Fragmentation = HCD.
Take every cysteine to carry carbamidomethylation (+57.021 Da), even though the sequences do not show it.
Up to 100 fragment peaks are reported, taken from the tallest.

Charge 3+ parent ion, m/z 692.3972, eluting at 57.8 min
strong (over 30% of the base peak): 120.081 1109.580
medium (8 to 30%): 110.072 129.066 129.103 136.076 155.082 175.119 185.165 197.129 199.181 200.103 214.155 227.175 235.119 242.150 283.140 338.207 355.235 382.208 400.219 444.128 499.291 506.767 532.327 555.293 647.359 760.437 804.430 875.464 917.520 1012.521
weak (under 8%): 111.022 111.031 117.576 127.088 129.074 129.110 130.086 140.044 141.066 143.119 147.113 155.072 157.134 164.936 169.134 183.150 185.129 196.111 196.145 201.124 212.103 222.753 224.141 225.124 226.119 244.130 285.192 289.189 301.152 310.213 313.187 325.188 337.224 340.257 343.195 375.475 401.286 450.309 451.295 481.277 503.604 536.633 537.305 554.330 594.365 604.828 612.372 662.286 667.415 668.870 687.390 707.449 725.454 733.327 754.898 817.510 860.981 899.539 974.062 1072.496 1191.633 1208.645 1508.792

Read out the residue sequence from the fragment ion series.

At charge 3+, a precursor m/z of 692.3972 gives a neutral mass of 2074.170 Da.

y ions, from the C-terminus, starting at water plus a proton (19.018):
y1 175.119: +156.101 = R
y3 401.286: +226.167 = a mass that would fit L/I + L/I
y4 532.327: +131.041 = M
y5 647.359: +115.032 = D
y6 760.437: +113.078 = L/I
y7 875.464: +115.027 = D
y8 1012.521: +137.057 = H
y9 1109.580: +97.059 = P
y10 1208.645: +99.065 = V
y 1508.792: +300.147 = a gap, left open
Gap from the last y ion to MH+: 566.39 = a gap, left open

b series, N-terminal residue first, counted from a proton (1.007):
b2 242.150: +241.143 = a gap that could be L/I + Q
b3 355.235: +113.085 = L/I

b 355.235 plus y 1508.792 differs from the neutral mass plus two protons by 212.16 = a gap that could be L/I + V

So far the sequence reads [gap 241.143]L[gap 212.16][gap 300.147]VPHDLDM[gap 226.167]R, with masses in place of the unread parts. Leu and Ile weigh the same, so both are written L.

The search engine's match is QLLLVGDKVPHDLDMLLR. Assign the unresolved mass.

241.143: QL, 241.143 by calculation
212.16: LV, 212.152 by calculation
300.147: GDK, 300.143 by calculation
226.167: LL, 226.168 by calculation
Total: 2074.161 Da calculated, 2074.170 Da from the precursor.

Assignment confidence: near certain
Peaks accounted for:
mz,ion
1109.580,y9
400.219,internal VGDK
532.327,y4
242.150,b2
555.293,y9++
227.175,internal LL
506.767,y8++
875.464,y7
199.181,internal LL-CO
760.437,y6
175.119,y1
804.430,y14++
197.129,internal VP
110.072,immonium H
214.155,a2
647.359,y5
355.235,b3
235.119,internal PH
338.207,b3-NH3
1012.521,y8
917.520,y16++
860.981,y15++
224.141,b2-H2O
1208.645,y10
1508.792,y13
337.224,b3-H2O
754.898,y13++
668.870,y11++
974.062,y17++
604.828,y10++
1191.633,y10-NH3
451.295,b4-NH3
169.134,internal VP-CO
301.152,internal GDK
401.286,y3
225.124,b2-NH3
244.130,internal DK
450.309,b4-H2O
340.257,internal LLL